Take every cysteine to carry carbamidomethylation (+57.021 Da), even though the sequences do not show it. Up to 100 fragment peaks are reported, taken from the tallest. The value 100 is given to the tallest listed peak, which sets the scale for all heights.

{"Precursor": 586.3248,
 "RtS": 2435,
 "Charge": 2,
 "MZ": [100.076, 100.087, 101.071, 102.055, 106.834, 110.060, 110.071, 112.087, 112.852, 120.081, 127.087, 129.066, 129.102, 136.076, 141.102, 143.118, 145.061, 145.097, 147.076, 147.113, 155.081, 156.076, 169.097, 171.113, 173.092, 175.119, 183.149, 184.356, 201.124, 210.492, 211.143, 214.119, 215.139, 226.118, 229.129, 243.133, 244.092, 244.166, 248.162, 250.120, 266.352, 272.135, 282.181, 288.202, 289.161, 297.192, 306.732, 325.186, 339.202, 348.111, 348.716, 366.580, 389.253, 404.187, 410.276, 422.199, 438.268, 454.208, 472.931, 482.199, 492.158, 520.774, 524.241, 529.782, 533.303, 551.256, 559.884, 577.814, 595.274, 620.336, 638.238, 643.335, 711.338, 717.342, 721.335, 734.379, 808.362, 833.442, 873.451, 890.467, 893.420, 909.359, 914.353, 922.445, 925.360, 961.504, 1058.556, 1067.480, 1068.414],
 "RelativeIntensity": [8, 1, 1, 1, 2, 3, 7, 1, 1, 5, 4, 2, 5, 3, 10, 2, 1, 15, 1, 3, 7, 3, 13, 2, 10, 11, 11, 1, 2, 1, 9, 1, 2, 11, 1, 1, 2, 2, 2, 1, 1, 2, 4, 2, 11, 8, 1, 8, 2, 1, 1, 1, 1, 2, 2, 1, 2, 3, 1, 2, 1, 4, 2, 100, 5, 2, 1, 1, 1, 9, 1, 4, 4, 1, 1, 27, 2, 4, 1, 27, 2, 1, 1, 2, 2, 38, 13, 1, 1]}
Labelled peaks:
- y1 +R, 175.119
- y2 +L, 288.202
- y3 +T, 389.253
- y5 +GS, 533.303
- y6 +S, 620.336
- y7 +N, 734.379
- y8 +V, 833.442
- y9 +G, 890.467
- y10 +A, 961.504
- y11 +P, 1058.556
- y11^2, 529.782
- b2 +IP, 211.143
- b3 +A, 282.181
- b4 +G, 339.202
- b5 +V, 438.268
- y11-18^2, 520.774
- a2, 183.149
- a5, 410.276
- parent-17^2, 577.814
- internal AG-28, 101.071
- internal AG, 129.066
- internal PA-28, 141.102
- internal SG, 145.061
- internal PA, 169.097
- internal VN, 214.119
- internal TL, 215.139
- internal PAG, 226.118
- internal PAGV, 325.186
- imm(R-17), 112.087
What it could be:
#1 IPAGVNSGSTLR (0.99)
Modified residues: none
Theoretical neutral mass: 1170.6357 Da
Error: -0.5 ppm
Share of listed intensity explained: 66%
Cleavages seen: 10 of 11
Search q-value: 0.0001
Protein: J domain-containing protein (AXG93_3825s1200, A0A176W839)
Location: 387-398
Organism: Marchantia polymorpha
Neutral mass: 1170.635 Da

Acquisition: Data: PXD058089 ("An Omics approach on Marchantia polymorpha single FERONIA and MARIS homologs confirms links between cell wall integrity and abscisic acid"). Organism: Marchantia polymorpha. The protease here was trypsin. Peptides were fragmented with HCD and the spectra were recorded on Q Exactive Plus.